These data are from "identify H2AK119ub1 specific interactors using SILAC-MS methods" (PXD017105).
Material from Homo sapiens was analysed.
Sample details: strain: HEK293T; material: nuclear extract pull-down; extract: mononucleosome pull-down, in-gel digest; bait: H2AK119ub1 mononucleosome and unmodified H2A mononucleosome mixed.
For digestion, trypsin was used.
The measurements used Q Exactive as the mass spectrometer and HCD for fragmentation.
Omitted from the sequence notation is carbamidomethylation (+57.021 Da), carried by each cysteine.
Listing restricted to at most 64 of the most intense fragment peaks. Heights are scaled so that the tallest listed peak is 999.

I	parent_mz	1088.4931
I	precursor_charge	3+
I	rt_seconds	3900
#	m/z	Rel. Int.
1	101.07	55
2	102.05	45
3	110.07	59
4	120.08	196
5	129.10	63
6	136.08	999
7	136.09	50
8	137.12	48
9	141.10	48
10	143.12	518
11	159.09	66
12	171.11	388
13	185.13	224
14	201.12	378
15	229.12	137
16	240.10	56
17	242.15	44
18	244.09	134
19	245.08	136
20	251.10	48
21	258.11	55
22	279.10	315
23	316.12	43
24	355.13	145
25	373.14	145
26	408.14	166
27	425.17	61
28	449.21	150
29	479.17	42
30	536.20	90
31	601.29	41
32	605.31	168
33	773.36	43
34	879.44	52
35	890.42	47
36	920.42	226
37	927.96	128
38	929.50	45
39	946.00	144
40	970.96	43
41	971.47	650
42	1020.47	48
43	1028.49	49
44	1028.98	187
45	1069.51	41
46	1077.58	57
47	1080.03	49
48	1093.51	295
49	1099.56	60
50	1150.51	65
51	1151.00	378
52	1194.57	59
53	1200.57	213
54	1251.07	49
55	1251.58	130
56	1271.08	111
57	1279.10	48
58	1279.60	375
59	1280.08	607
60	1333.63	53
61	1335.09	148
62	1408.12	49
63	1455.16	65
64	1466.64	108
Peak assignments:
136.08 Imm-Y
971.47 y15^2
143.12 a2
171.11 b2
1151.00 y18^2
201.12 internal-TV
1279.60 y21^2
279.10 internal-YD
1093.51 y17^2
920.42 y6
185.13 y1
1200.57 y19^2
1028.98 y16^2
605.31 y4
408.14 internal-YDE
449.21 b4
1335.09 y22-NH3^2
373.14 internal-DEQ
355.13 internal-DEQ-H2O
245.08 internal-DE
244.09 internal-QD
1251.58 y20^2 isotope
927.96 y14^2
1271.08 y21-NH3^2
536.20 internal-YDEQ
159.09 Imm-W
240.10 internal-EQ-H2O
258.11 internal-EQ
101.07 Imm-Q
879.44 y13^2
1251.07 y20^2
1408.12 y23^2
1020.47 y16-NH3^2
251.10 internal-YD-CO
102.05 Imm-E
773.36 y11^2
601.29 y8^2
Putative peptide: AVYDEQGTVDEDSPVLTQDR(+10.01)DWEAYWR(+10.01)
Confidence: confident, 99%
Modified residues: a heavy SILAC label on R20 and a heavy SILAC label on R27 | Monoisotopic mass: 3262.4594 Da | Precursor mass error: -0.6 ppm | Matched intensity: 76% | Bond coverage: 16 of 26 | Protein: DnaJ homolog subfamily C member 9 (DNAJC9, Q8WXX5) | Location: 76-102 | Taxon: Homo sapiens | Precursor neutral mass: 3262.457 Da